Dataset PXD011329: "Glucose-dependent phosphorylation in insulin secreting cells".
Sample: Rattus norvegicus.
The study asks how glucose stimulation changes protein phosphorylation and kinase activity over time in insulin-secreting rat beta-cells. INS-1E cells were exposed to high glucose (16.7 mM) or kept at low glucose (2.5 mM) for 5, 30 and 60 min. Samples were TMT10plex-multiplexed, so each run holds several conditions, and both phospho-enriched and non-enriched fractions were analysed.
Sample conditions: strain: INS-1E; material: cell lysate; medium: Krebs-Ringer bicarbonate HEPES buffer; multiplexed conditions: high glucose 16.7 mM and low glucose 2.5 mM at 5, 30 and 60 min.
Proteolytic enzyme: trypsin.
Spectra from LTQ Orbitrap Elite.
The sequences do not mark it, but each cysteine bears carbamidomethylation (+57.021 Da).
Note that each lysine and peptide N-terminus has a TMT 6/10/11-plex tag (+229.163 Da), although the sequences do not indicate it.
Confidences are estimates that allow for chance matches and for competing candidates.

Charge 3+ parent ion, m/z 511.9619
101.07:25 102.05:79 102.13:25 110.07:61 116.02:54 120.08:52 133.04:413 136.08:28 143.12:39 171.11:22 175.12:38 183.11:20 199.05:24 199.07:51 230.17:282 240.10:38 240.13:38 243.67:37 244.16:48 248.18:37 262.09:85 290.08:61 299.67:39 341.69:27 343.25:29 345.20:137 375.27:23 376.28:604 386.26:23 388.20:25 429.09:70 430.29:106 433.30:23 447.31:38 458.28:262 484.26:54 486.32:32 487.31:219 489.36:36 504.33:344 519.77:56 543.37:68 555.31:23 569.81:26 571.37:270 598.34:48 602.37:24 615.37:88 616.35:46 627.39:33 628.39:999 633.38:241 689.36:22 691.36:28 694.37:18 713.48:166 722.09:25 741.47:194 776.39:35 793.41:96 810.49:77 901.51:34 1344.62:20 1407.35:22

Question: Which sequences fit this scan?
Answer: DLLGLCEQK (confidence 0.99)

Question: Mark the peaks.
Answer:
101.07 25 imm Q
102.05 79 imm E
102.13 25 ?
110.07 61 ?
116.02 54 ?
120.08 52 ?
133.04 413 imm C(cam)
136.08 28 ?
143.12 39 int LG-CO
171.11 22 int LG
175.12 38 ?
183.11 20 ?
199.05 24 ?
199.07 51 ?
230.17 282 intact tag
240.10 38 ?
240.13 38 ?
243.67 37 ?
244.16 48 y2-NH3++
248.18 37 ?
262.09 85 int CE-CO
290.08 61 int CE
299.67 39 ?
341.69 27 ?
343.25 29 ?
345.20 137 b1
375.27 23 ?
376.28 604 y1
386.26 23 ?
388.20 25 y4-H2O++
429.09 70 ?
430.29 106 a2
433.30 23 ?
447.31 38 ?
458.28 262 b2
484.26 54 ?
486.32 32 y2-H2O
487.31 219 y2-NH3
489.36 36 ?
504.33 344 y2
519.77 56 ?
543.37 68 a3
555.31 23 ?
569.81 26 ?
571.37 270 b3
598.34 48 ?
602.37 24 ?
615.37 88 y3-H2O
616.35 46 y3-NH3
627.39 33 ?
628.39 999 b4
633.38 241 y3
689.36 22 ?
691.36 28 ?
694.37 18 ?
713.48 166 a5
722.09 25 ?
741.47 194 b5
776.39 35 y4-NH3
793.41 96 y4
810.49 77 ?
901.51 34 b6
1344.62 20 ?
1407.35 22 ?